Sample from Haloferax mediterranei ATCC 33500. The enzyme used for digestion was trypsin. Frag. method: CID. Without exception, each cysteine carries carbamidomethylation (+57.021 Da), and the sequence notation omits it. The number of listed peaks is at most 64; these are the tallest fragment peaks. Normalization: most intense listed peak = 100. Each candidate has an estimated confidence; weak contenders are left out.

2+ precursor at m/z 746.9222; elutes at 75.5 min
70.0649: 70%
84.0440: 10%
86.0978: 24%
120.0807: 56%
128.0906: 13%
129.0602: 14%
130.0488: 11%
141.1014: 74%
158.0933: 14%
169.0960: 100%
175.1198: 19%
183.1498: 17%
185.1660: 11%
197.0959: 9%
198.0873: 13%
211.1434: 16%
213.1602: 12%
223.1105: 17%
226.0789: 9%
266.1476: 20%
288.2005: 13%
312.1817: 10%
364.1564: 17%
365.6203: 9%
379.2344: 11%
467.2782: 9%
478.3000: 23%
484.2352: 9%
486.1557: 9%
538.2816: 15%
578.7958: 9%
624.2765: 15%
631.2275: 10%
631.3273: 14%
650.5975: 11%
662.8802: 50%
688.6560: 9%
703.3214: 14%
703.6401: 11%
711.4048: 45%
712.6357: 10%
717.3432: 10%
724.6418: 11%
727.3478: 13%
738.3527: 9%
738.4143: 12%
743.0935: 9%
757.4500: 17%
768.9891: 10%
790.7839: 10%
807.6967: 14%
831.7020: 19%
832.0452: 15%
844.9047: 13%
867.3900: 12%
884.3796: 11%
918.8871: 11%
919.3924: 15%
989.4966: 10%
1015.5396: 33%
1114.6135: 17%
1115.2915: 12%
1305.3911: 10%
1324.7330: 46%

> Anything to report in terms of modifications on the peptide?
Nope.

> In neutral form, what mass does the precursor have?
First m/z − 1.00728, then × 2: 1491.830 Da.

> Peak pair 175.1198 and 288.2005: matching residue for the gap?
It works out to 113.0807, which fits leucine or isoleucine (L/I) (residue mass 113.0841).

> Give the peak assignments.
imm(P) = 70.06; imm(E-H2O) = 84.04; imm(L/I) = 86.10; a2 = 141.10; y1-NH3 = 158.09; b2 = 169.10; y1 = 175.12; int PL-CO = 183.15; int LV-CO = 185.17; int PL = 211.14; int LV = 213.16; b3 = 266.15; y2 = 288.20; b4 = 379.23; b5 = 478.30; y11^2+ = 662.88; y12^2+ = 711.40; parent-NH3^2+ = 738.41; y6 = 757.45; y8 = 1015.54; y9 = 1114.61; y11 = 1324.73

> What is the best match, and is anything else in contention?
APPLVEENEILLR
How sure: secure
Also possible: -

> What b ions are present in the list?
b2, b3, b4 and b5.

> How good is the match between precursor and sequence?
Error +0.1 ppm vs. calculated m/z 746.9221.